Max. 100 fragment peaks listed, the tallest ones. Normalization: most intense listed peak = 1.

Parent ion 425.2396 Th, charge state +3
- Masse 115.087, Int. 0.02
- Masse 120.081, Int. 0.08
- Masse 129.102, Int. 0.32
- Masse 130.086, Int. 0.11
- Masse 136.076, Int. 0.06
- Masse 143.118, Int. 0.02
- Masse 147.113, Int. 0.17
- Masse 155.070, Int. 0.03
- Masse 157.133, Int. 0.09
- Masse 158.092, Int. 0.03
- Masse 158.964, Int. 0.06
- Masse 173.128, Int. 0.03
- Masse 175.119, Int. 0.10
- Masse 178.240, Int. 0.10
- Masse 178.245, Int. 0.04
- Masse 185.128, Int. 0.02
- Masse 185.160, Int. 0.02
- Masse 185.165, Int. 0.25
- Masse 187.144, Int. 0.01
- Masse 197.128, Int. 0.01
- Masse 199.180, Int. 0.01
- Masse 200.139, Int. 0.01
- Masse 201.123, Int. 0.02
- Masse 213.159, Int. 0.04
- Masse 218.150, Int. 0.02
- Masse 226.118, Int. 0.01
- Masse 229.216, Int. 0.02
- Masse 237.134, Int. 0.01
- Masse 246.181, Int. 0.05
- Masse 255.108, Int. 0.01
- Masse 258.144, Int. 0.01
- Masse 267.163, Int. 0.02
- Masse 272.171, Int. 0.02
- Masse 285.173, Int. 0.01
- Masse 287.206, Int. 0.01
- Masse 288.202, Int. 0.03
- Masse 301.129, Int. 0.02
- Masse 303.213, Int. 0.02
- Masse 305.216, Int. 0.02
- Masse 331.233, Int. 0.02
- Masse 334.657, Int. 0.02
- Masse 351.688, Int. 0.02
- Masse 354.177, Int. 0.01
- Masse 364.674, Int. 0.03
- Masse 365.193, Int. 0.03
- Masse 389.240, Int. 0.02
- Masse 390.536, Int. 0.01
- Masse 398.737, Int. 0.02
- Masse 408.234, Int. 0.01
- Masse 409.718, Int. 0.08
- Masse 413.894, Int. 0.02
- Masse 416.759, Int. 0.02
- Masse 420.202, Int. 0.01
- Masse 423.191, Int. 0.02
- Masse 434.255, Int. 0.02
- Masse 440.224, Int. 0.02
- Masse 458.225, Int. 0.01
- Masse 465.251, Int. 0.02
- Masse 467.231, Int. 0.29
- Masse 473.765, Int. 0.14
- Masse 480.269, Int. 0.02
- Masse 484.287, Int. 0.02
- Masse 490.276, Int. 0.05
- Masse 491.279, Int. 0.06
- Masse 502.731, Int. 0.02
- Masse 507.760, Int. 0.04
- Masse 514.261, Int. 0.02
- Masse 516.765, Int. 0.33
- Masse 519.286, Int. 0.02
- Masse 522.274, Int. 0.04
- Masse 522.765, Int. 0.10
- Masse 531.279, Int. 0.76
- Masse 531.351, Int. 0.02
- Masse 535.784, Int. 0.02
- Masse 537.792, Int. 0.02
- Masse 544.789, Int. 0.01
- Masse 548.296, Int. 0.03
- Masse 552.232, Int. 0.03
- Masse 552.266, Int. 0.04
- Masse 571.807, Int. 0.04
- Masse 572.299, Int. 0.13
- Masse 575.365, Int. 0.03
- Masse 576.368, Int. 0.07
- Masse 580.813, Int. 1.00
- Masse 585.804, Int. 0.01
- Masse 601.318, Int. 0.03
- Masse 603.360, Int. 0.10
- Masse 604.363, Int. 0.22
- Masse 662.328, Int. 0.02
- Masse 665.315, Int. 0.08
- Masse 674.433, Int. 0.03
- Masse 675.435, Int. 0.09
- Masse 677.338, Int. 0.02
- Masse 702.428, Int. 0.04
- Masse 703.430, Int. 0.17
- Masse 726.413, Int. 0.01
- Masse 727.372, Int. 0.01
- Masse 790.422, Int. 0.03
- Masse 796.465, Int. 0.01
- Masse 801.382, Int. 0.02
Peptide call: LVDRLENMRK
Confidence: firm, 99%
Formula: C53H96N18O16S
Monoisotopic mass: 1272.6972 Da
Precursor mass error: -0.2 ppm
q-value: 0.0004
Protein's organism: Homo sapiens
Precursor neutral mass: 1272.697 Da
Stretches of unproven order: none
Fragment annotation:
y1-18	129.102
y1-17	130.086
y1	147.113
a2	185.165
b2	213.159
y2	303.213
y3	434.255
y7-17^2	465.251
y7^2	473.765
b4	484.287
internal DRLE	514.261
y8-18^2	522.274
y8-17^2	522.765
y8^2	531.279
y4	548.296
y9-18^2	571.807
y9-17^2	572.299
y9^2	580.813
y5	677.338
b6	726.413
y6	790.422

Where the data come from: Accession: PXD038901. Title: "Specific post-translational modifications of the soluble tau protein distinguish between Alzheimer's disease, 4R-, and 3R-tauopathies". Sample origin: Homo sapiens. Conditions of this sample: material: post mortem brain cortex. The proteins had been digested by trypsin. How were the spectra acquired? On Orbitrap Fusion Lumos, using HCD.